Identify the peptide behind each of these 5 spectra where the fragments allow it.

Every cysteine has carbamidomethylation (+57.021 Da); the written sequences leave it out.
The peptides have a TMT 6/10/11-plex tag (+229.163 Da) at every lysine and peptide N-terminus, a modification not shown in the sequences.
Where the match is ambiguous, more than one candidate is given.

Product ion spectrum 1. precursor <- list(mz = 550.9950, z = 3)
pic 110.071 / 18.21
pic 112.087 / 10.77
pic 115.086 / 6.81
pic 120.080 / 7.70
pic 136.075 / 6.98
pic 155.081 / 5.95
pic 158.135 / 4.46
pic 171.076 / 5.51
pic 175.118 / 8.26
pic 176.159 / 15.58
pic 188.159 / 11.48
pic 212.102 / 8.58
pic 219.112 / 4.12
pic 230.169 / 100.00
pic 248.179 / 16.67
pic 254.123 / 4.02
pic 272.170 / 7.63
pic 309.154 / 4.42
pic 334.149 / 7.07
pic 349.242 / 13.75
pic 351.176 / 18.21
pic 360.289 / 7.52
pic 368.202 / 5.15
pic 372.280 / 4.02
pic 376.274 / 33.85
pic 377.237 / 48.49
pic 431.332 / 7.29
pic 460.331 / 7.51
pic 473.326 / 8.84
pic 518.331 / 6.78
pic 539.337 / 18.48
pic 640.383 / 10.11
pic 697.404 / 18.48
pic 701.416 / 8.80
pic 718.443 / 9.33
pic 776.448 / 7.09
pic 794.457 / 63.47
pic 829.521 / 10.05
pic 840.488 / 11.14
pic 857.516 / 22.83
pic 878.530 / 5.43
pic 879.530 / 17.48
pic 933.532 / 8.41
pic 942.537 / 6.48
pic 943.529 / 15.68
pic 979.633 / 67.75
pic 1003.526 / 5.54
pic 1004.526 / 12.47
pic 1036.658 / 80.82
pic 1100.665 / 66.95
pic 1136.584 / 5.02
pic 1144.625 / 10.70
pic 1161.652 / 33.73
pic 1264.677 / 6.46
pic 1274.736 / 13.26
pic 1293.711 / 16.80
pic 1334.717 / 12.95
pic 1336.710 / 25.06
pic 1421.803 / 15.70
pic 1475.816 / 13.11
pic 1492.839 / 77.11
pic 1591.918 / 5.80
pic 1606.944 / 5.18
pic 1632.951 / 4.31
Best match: FIPNRPGTYK
Assignment confidence: firm, 99%
Elemental formula: C72[13C]8H125N17[15N]2O18; Theoretical neutral mass: 1649.9659 Da; Precursor mass error: -1.7 ppm; Neutral mass: 1649.963 Da
Interpreted peaks:
pic 110.071 / 18.21 <none>
pic 112.087 / 10.77 <immonium R-NH3>
pic 115.086 / 6.81 <none>
pic 120.080 / 7.70 <immonium F>
pic 136.075 / 6.98 <immonium Y>
pic 155.081 / 5.95 <none>
pic 158.135 / 4.46 <none>
pic 171.076 / 5.51 <none>
pic 175.118 / 8.26 <none>
pic 176.159 / 15.58 <none>
pic 188.159 / 11.48 <none>
pic 212.102 / 8.58 <none>
pic 219.112 / 4.12 <none>
pic 230.169 / 100.00 <whole tag>
pic 248.179 / 16.67 <none>
pic 254.123 / 4.02 <none>
pic 272.170 / 7.63 <none>
pic 309.154 / 4.42 <none>
pic 334.149 / 7.07 <none>
pic 349.242 / 13.75 <a1>
pic 351.176 / 18.21 <none>
pic 360.289 / 7.52 <none>
pic 368.202 / 5.15 <int(PNR)>
pic 372.280 / 4.02 <none>
pic 376.274 / 33.85 <y1>
pic 377.237 / 48.49 <b1>
pic 431.332 / 7.29 <none>
pic 460.331 / 7.51 <none>
pic 473.326 / 8.84 <none>
pic 518.331 / 6.78 <none>
pic 539.337 / 18.48 <y2>
pic 640.383 / 10.11 <y3>
pic 697.404 / 18.48 <y4>
pic 701.416 / 8.80 <b4>
pic 718.443 / 9.33 <none>
pic 776.448 / 7.09 <y5-H2O>
pic 794.457 / 63.47 <y5>
pic 829.521 / 10.05 <a5>
pic 840.488 / 11.14 <b5-NH3>
pic 857.516 / 22.83 <b5>
pic 878.530 / 5.43 <none>
pic 879.530 / 17.48 <none>
pic 933.532 / 8.41 <y6-NH3>
pic 942.537 / 6.48 <none>
pic 943.529 / 15.68 <none>
pic 979.633 / 67.75 <none>
pic 1003.526 / 5.54 <none>
pic 1004.526 / 12.47 <none>
pic 1036.658 / 80.82 <none>
pic 1100.665 / 66.95 <none>
pic 1136.584 / 5.02 <none>
pic 1144.625 / 10.70 <y8-NH3>
pic 1161.652 / 33.73 <y8>
pic 1264.677 / 6.46 <none>
pic 1274.736 / 13.26 <y9>
pic 1293.711 / 16.80 <none>
pic 1334.717 / 12.95 <none>
pic 1336.710 / 25.06 <none>
pic 1421.803 / 15.70 <none>
pic 1475.816 / 13.11 <none>
pic 1492.839 / 77.11 <none>
pic 1591.918 / 5.80 <none>
pic 1606.944 / 5.18 <none>
pic 1632.951 / 4.31 <none>

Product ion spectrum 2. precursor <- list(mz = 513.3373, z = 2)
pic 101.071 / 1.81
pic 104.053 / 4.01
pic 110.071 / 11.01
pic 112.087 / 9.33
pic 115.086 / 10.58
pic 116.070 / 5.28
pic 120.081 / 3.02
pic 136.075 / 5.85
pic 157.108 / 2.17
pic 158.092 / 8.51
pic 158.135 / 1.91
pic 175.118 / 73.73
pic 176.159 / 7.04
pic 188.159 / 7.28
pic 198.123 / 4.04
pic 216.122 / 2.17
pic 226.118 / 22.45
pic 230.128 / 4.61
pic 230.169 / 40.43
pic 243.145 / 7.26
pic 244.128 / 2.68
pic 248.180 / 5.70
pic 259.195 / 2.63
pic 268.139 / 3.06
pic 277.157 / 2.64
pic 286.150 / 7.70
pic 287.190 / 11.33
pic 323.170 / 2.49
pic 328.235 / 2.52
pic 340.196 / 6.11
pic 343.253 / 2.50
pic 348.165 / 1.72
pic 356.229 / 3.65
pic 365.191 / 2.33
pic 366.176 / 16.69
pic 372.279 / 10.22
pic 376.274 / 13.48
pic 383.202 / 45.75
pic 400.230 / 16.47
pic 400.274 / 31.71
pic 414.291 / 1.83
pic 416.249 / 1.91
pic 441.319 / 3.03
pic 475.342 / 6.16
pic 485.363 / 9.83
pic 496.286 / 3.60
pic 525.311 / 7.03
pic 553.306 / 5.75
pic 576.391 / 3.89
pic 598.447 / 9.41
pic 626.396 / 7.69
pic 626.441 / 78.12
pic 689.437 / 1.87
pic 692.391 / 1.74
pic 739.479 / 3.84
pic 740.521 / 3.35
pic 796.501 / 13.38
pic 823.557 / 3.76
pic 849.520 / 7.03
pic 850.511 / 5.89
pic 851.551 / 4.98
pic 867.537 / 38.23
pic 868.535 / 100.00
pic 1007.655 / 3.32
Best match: not identified
Neutral mass: 1024.660 Da

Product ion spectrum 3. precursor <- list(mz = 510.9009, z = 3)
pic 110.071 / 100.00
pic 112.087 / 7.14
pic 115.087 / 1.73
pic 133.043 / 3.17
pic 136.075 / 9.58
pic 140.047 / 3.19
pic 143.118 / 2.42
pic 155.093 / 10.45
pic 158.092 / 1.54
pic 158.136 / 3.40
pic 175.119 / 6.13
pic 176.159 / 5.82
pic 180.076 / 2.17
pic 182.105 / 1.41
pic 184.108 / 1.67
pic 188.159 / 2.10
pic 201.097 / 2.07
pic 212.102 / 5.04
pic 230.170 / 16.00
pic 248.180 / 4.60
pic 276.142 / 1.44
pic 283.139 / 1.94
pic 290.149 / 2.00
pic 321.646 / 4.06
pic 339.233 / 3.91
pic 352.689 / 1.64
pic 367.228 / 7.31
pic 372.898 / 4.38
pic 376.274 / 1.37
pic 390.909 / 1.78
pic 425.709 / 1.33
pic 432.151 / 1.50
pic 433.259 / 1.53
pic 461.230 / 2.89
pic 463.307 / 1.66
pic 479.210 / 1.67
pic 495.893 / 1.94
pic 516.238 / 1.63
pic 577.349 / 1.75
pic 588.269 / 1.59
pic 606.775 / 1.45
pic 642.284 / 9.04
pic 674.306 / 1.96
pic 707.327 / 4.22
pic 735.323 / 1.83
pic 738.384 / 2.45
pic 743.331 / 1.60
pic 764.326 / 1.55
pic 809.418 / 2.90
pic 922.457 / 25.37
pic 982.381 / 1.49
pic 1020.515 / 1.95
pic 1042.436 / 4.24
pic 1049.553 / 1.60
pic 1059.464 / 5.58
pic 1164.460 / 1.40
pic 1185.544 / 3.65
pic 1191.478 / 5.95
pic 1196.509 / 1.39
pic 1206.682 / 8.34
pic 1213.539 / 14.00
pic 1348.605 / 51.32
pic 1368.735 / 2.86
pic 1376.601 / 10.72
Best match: none found
Neutral mass: 1529.681 Da

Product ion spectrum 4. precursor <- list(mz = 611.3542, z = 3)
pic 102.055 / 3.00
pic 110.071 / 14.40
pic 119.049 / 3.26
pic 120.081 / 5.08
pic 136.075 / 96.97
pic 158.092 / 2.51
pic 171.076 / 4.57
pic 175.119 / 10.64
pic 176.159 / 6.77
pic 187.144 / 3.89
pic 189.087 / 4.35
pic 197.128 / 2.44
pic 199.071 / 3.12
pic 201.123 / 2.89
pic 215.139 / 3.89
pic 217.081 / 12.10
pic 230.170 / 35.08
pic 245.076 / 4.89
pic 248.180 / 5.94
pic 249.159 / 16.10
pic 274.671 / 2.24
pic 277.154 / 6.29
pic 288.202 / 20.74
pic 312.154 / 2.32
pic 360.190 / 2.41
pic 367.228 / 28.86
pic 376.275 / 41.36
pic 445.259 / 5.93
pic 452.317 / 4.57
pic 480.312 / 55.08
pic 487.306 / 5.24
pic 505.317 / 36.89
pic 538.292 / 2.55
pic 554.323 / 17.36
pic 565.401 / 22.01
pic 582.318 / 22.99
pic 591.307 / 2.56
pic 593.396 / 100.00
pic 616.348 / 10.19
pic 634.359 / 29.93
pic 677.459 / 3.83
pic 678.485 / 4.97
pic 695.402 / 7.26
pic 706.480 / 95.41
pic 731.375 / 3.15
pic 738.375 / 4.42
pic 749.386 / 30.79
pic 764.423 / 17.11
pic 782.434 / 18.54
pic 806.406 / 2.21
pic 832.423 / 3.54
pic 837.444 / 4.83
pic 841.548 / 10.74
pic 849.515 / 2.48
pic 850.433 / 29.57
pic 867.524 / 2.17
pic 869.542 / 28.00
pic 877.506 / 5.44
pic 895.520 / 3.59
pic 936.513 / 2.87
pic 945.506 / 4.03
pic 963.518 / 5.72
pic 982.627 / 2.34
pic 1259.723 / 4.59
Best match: HLLLYLTDEEK
Assignment confidence: good, 90%
Elemental formula: C79[13C]8H140N16[15N]2O24; Theoretical neutral mass: 1831.0497 Da; Precursor mass error: -4.9 ppm; Neutral mass: 1831.041 Da
Interpreted peaks:
pic 102.055 / 3.00 <immonium E>
pic 110.071 / 14.40 <immonium H>
pic 119.049 / 3.26 <none>
pic 120.081 / 5.08 <none>
pic 136.075 / 96.97 <immonium Y>
pic 158.092 / 2.51 <none>
pic 171.076 / 4.57 <none>
pic 175.119 / 10.64 <none>
pic 176.159 / 6.77 <none>
pic 187.144 / 3.89 <int(LT-CO)>
pic 189.087 / 4.35 <int(TD-CO)>
pic 197.128 / 2.44 <int(LT-H2O)>
pic 199.071 / 3.12 <int(TD-H2O)>
pic 201.123 / 2.89 <none>
pic 215.139 / 3.89 <int(LT)>
pic 217.081 / 12.10 <int(TD)>
pic 230.170 / 35.08 <whole tag>
pic 245.076 / 4.89 <int(DE)>
pic 248.180 / 5.94 <none>
pic 249.159 / 16.10 <int(LY-CO)>
pic 274.671 / 2.24 <none>
pic 277.154 / 6.29 <int(LY)>
pic 288.202 / 20.74 <none>
pic 312.154 / 2.32 <none>
pic 360.190 / 2.41 <none>
pic 367.228 / 28.86 <b1>
pic 376.275 / 41.36 <y1>
pic 445.259 / 5.93 <none>
pic 452.317 / 4.57 <a2>
pic 480.312 / 55.08 <b2>
pic 487.306 / 5.24 <y2-H2O>
pic 505.317 / 36.89 <y2>
pic 538.292 / 2.55 <none>
pic 554.323 / 17.36 <none>
pic 565.401 / 22.01 <a3>
pic 582.318 / 22.99 <none>
pic 591.307 / 2.56 <none>
pic 593.396 / 100.00 <b3>
pic 616.348 / 10.19 <y3-H2O>
pic 634.359 / 29.93 <y3>
pic 677.459 / 3.83 <none>
pic 678.485 / 4.97 <a4>
pic 695.402 / 7.26 <none>
pic 706.480 / 95.41 <b4>
pic 731.375 / 3.15 <y4-H2O>
pic 738.375 / 4.42 <none>
pic 749.386 / 30.79 <y4>
pic 764.423 / 17.11 <none>
pic 782.434 / 18.54 <none>
pic 806.406 / 2.21 <none>
pic 832.423 / 3.54 <y5-H2O>
pic 837.444 / 4.83 <none>
pic 841.548 / 10.74 <a5>
pic 849.515 / 2.48 <none>
pic 850.433 / 29.57 <y5>
pic 867.524 / 2.17 <none>
pic 869.542 / 28.00 <b5>
pic 877.506 / 5.44 <none>
pic 895.520 / 3.59 <none>
pic 936.513 / 2.87 <none>
pic 945.506 / 4.03 <y6-H2O>
pic 963.518 / 5.72 <y6>
pic 982.627 / 2.34 <b6>
pic 1259.723 / 4.59 <none>

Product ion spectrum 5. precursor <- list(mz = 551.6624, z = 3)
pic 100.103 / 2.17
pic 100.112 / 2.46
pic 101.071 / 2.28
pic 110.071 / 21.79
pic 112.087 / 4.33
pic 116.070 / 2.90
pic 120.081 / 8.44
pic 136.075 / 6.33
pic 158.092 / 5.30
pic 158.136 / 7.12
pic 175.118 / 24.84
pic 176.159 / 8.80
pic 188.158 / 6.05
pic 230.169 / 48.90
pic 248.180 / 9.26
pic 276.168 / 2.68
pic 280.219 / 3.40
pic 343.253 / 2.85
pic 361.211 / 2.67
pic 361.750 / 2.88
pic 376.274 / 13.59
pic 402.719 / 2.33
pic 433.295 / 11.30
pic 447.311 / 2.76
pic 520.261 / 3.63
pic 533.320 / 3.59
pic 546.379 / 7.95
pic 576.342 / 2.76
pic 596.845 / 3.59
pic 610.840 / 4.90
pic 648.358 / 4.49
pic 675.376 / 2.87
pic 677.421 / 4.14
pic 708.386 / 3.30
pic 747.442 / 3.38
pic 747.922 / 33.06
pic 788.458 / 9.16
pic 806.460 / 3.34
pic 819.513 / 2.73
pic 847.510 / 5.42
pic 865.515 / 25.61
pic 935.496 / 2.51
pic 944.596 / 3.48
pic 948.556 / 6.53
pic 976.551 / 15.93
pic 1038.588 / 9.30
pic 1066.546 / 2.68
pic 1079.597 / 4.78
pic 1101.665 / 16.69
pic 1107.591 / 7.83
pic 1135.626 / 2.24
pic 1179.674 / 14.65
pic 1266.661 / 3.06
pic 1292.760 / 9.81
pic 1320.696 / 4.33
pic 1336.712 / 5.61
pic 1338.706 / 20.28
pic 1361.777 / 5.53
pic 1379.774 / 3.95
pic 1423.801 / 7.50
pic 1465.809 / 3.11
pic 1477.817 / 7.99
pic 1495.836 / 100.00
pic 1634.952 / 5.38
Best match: KYDISNISVR
Assignment confidence: firm, 98%
Elemental formula: C68[13C]8H127N17[15N]2O21; Theoretical neutral mass: 1651.9663 Da; Precursor mass error: -0.6 ppm; Neutral mass: 1651.965 Da
Interpreted peaks:
pic 100.103 / 2.17 <none>
pic 100.112 / 2.46 <none>
pic 101.071 / 2.28 <none>
pic 110.071 / 21.79 <none>
pic 112.087 / 4.33 <immonium R-NH3>
pic 116.070 / 2.90 <none>
pic 120.081 / 8.44 <none>
pic 136.075 / 6.33 <immonium Y>
pic 158.092 / 5.30 <y1-NH3>
pic 158.136 / 7.12 <none>
pic 175.118 / 24.84 <y1>
pic 176.159 / 8.80 <none>
pic 188.158 / 6.05 <none>
pic 230.169 / 48.90 <whole tag>
pic 248.180 / 9.26 <none>
pic 276.168 / 2.68 <none>
pic 280.219 / 3.40 <none>
pic 343.253 / 2.85 <none>
pic 361.211 / 2.67 <none>
pic 361.750 / 2.88 <none>
pic 376.274 / 13.59 <none>
pic 402.719 / 2.33 <none>
pic 433.295 / 11.30 <none>
pic 447.311 / 2.76 <none>
pic 520.261 / 3.63 <none>
pic 533.320 / 3.59 <b5++>
pic 546.379 / 7.95 <none>
pic 576.342 / 2.76 <none>
pic 596.845 / 3.59 <none>
pic 610.840 / 4.90 <none>
pic 648.358 / 4.49 <none>
pic 675.376 / 2.87 <y6>
pic 677.421 / 4.14 <none>
pic 708.386 / 3.30 <none>
pic 747.442 / 3.38 <none>
pic 747.922 / 33.06 <none>
pic 788.458 / 9.16 <y7>
pic 806.460 / 3.34 <none>
pic 819.513 / 2.73 <none>
pic 847.510 / 5.42 <b3-H2O>
pic 865.515 / 25.61 <b3>
pic 935.496 / 2.51 <none>
pic 944.596 / 3.48 <none>
pic 948.556 / 6.53 <none>
pic 976.551 / 15.93 <none>
pic 1038.588 / 9.30 <none>
pic 1066.546 / 2.68 <y9>
pic 1079.597 / 4.78 <none>
pic 1101.665 / 16.69 <none>
pic 1107.591 / 7.83 <none>
pic 1135.626 / 2.24 <none>
pic 1179.674 / 14.65 <b6>
pic 1266.661 / 3.06 <none>
pic 1292.760 / 9.81 <b7>
pic 1320.696 / 4.33 <none>
pic 1336.712 / 5.61 <none>
pic 1338.706 / 20.28 <none>
pic 1361.777 / 5.53 <b8-H2O>
pic 1379.774 / 3.95 <b8>
pic 1423.801 / 7.50 <none>
pic 1465.809 / 3.11 <none>
pic 1477.817 / 7.99 <none>
pic 1495.836 / 100.00 <none>
pic 1634.952 / 5.38 <none>

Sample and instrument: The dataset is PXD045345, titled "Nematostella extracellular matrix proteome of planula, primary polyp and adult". Biological source: Nematostella vectensis. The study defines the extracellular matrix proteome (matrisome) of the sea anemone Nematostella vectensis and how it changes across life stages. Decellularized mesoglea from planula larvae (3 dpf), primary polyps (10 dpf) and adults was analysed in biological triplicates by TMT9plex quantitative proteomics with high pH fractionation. Cleavage enzyme: trypsin. Measured on Q Exactive.